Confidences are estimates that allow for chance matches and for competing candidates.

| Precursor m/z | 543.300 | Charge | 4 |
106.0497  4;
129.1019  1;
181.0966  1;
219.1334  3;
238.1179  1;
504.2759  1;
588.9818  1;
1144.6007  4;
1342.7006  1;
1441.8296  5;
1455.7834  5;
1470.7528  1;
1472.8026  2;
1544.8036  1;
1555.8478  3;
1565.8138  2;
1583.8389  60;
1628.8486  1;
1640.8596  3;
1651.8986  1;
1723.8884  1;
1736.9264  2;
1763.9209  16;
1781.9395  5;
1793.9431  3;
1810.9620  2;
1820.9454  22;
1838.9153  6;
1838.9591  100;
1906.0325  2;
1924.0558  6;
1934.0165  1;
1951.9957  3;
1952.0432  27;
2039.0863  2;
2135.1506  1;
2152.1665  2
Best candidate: IYFRNQKGHPTLQPTGLLS
Chance of being right: 0.99
Other candidates: none
Modifications: none | Formula: C99H156N28O27 | Matched intensity: 86% | Bonds covered: 9 of 18 | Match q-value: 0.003 | Observed mass: 2169.171 Da | Order taken from the database: I1-G8, P10-T11, P14-T15
Fragment ions: y1+ at 106.0497 | y2+ at 219.1334 | b8++ at 504.2759 | b9+ at 1144.6007 | b11+ at 1342.7006 | b12+ at 1455.7834 | b13+ at 1583.8389 | b15+ at 1781.9395 | b16+ at 1838.9591 | b17+ at 1952.0432 | y18-H2O+ at 2039.0863 | b15-H2O+ at 1763.9209 | b16-H2O+ at 1820.9454 | a13+ at 1555.8478 | a16+ at 1810.9620 | a17+ at 1924.0558

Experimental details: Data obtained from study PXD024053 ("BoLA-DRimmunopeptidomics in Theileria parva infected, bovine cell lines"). Sample source (organism): Bos taurus. Digestion enzyme: none used.